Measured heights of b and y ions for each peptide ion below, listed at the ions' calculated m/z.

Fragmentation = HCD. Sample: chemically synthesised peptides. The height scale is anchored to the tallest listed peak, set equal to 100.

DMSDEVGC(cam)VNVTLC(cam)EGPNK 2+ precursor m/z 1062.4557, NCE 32
147.113	7	y1
247.075	20	b2
261.156	5	y2
334.107	10	b3
358.208	12	y3
415.230	51	y4
449.134	18	b4
544.273	20	y5
578.176	23	b5
677.245	13	b6
704.303	49	y6
817.387	28	y7
918.435	71	y8
1017.503	26	y9
1131.546	56	y10
1206.477	5	b11
1230.615	28	y11
1390.645	24	y12
1447.667	100	y13
1546.735	26	y14

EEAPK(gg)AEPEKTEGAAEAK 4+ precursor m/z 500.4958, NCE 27
147.113	2	y1
218.150	7	y2
259.092	3	b2
330.130	1	b3
377.528	15	y11 3+
418.230	3	y4
444.221	1	y13 3+
452.740	4	y9 2+
517.262	3	y10 2+
524.934	2	y14 3+
546.288	6	y6
557.285	16	y15 3+
565.788	100	y11 2+
580.964	9	y16 3+
612.299	2	b10 2+
630.309	6	y12 2+
665.828	8	y13 2+
675.331	3	y7
776.378	8	y8
904.473	4	y9
1033.516	1	y10

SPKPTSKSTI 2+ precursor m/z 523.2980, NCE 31
132.102	4	y1
185.092	30	b2
233.150	13	y2
313.187	22	b3
363.711	4	b7 2+
367.208	3	y7 2+
407.227	7	b8 2+
431.256	37	y8 2+
448.277	6	y4
457.751	15	b9 2+
479.782	8	y9 2+
511.287	3	b5
535.309	7	y5
598.320	6	b6
636.356	6	y6
726.414	12	b7
733.409	100	y7
813.446	5	b8
861.504	18	y8

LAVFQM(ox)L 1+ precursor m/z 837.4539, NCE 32
132.102	5	y1
185.128	56	b2
279.137	100	y2
284.197	69	b3
407.196	41	y3
431.265	12	b4
554.264	31	y4
559.324	10	b5
653.333	5	y5
706.359	9	b6

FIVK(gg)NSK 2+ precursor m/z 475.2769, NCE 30
147.113	7	y1
234.145	2	y2
261.160	29	b2
345.201	6	y5 2+
348.188	17	y3
360.228	3	b3
401.743	3	y6 2+
590.326	32	y4
689.394	100	y5
802.478	14	y6

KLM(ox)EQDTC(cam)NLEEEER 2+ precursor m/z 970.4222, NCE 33
175.119	72	y1
242.186	35	b2
304.162	100	y2
389.222	21	b3
433.204	50	y3
518.264	15	b4
562.247	78	y4
646.323	7	b5
691.289	72	y5
761.350	21	b6
804.373	38	y6
862.398	6	b7
918.416	47	y7
1078.447	51	y8
1136.471	9	b9
1179.495	87	y9
1294.522	60	y10
1378.598	4	b11
1422.580	26	y11
1551.623	15	y12

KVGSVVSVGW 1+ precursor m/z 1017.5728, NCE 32
228.171	12	b2
262.119	17	y2
372.224	8	b4
471.293	64	b5
570.361	96	b6
657.393	63	b7
756.461	100	b8
813.483	32	b9

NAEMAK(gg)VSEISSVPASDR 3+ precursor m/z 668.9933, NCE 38
175.119	26	y1
186.087	24	b2
273.138	12	y5 2+
290.146	2	y2
315.130	18	b3
377.178	6	y3
446.170	4	b4
448.215	10	y4
517.208	5	b5
545.268	100	y5
644.336	8	y6
731.368	19	y7
759.345	4	b6
818.400	37	y8
858.414	3	b7
931.484	10	y9
1060.527	4	y10
1074.488	3	b9
1147.559	14	y11
1246.627	8	y12

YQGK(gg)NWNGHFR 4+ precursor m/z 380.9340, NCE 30
175.119	42	y1
230.127	22	y3 2+
258.638	22	y4 2+
292.129	31	b2
315.659	26	y5 2+
322.187	60	y2
349.151	11	b3
391.528	26	y8 3+
408.699	27	y6 2+
459.246	41	y3
465.720	41	y7 2+
516.268	100	y4
630.311	91	y5
816.390	19	y6
930.433	22	y7

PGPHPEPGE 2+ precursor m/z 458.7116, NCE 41
148.060	25	y1
155.081	59	b2
205.082	25	y2
252.134	9	b3
302.135	100	y3
308.148	7	b6 2+
389.193	63	b4
486.246	11	b5
528.230	3	y5
615.289	23	b6

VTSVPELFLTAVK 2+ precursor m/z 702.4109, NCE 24
201.123	14	b2
288.155	6	b3
387.224	9	b4
418.266	2	y4
509.303	25	y9 2+
531.350	1	y5
558.837	3	y10 2+
678.419	2	y6
791.503	2	y7
920.545	2	y8
1017.598	100	y9
1116.666	3	y10
1203.698	14	y11
1304.746	1	y12

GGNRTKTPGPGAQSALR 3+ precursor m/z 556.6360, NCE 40
115.050	5	b2
175.119	43	y1
229.093	3	b3
288.203	7	y2
307.672	3	b6 2+
358.196	37	b7 2+
359.240	12	y3
385.194	27	b4
400.225	88	y8 2+
406.722	5	b8 2+
428.735	13	y9 2+
435.233	5	b9 2+
446.272	48	y4
477.262	21	y10 2+
486.242	13	b5
527.786	2	y11 2+
547.789	3	b12 2+
574.331	41	y5
611.818	1	b13 2+
614.337	47	b6
642.357	1	y13 2+
645.368	37	y6
655.334	2	b14 2+
702.389	100	y7
715.385	20	b7
799.442	60	y8
856.464	74	y9
869.459	18	b9
953.516	31	y10

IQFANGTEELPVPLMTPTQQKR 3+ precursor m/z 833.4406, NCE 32
175.119	14	y1
242.150	40	b2
379.219	6	y6 2+
389.218	12	b3
460.255	3	b4
495.263	6	y8 2+
600.332	41	y10 2+
698.392	9	y12 2+
757.432	37	y6
858.479	24	y7
989.520	23	y8
1055.552	3	y19 2+
1102.604	11	y9
1103.537	6	b10
1129.086	5	y20 2+
1199.656	100	y10
1298.725	6	y11
1395.778	58	y12
1508.862	5	y13